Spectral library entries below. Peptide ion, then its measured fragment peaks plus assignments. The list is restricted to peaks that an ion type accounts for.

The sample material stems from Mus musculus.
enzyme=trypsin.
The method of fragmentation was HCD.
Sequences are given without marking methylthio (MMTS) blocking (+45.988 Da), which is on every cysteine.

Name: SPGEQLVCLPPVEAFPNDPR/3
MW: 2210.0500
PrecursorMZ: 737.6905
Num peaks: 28
157.097 28 a(2)+
175.119 120 y(1)+
185.092 24 b(2)+
242.114 31 b(3)+
272.172 999 y(2)+
284.124 27 internal PGE
294.181 38 internal PPV
327.131 29 internal PND
412.182 41 internal PGEQ
423.224 192 internal PPVE
494.260 81 internal PPVEA
499.215 29 b(5)+
525.268 35 internal PGEQL
544.277 104 internal PVEAF
598.293 286 y(5)+
619.809 51 y(11)++
624.331 79 internal PGEQLV
711.369 94 b(7)+
745.362 140 y(6)+
816.402 130 y(7)+
843.333 44 b(8)-NH3+
860.364 225 b(8)+
945.445 189 y(8)+
955.438 28 b(9)-H2O+
973.448 420 b(9)+
1044.511 41 y(9)+
1141.557 190 y(10)+
1238.616 42 y(11)+
Confidence: very strong

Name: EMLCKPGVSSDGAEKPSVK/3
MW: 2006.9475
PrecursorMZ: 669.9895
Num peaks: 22
147.113 480 y(1)+
233.095 695 a(2)+
261.090 465 b(2)+
356.163 380 b(3)-H2O+
408.236 270 y(8)++
430.265 426 y(4)+
509.263 161 y(10)++
558.363 227 y(5)+
661.287 210 b(13)++
663.989 369 parent-H2O+++
664.321 535 parent-NH3+++
679.350 999 y(14)++
687.407 188 y(6)+
734.889 114 y(15)-NH3++
743.396 379 y(15)++
743.896 608 y(15)++ isotope
815.466 269 y(8)+
817.897 445 y(16)++
874.440 657 y(17)++
930.489 267 y(9)+
1104.559 291 y(11)+
1357.697 330 y(14)+
Confidence: very strong